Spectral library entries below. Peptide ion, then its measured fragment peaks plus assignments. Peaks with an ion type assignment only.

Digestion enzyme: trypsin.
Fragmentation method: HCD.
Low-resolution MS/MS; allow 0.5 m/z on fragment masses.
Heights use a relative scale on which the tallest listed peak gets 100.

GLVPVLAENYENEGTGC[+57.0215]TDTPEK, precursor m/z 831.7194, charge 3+
[1437.42 10] <y13>
[1309.42 11] <y12 isotope>
[1308.42 14] <y12>
[1291.48 9] <y12-18 isotope>
[1290.48 9] <y12-18>
[1194.43 22] <y11>
[1066.38 21] <y10 isotope>
[1065.37 66] <y10>
[1048.42 11] <y10-18 isotope>
[1047.37 20] <y10-18>
[1008.39 14] <y9>
[908.39 21] <y8 isotope>
[907.38 73] <y8>
[850.27 26] <y7>
[691.26 10] <y6 isotope>
[690.30 33] <y6>
[672.35 9] <y6-18>
[650.30 8] <b7 or b12^2>
[589.27 12] <y5>
[579.22 11] <b6>
[474.21 40] <y4>
[373.12 100] <y3>
[367.12 8] <b4>
[355.13 15] <y3-18>
[276.09 9] <y2>
[270.11 18] <b3>
[258.16 10] <y2-18>
[171.03 56] <b2>
[147.06 16] <y1>
Assignment confidence: 99%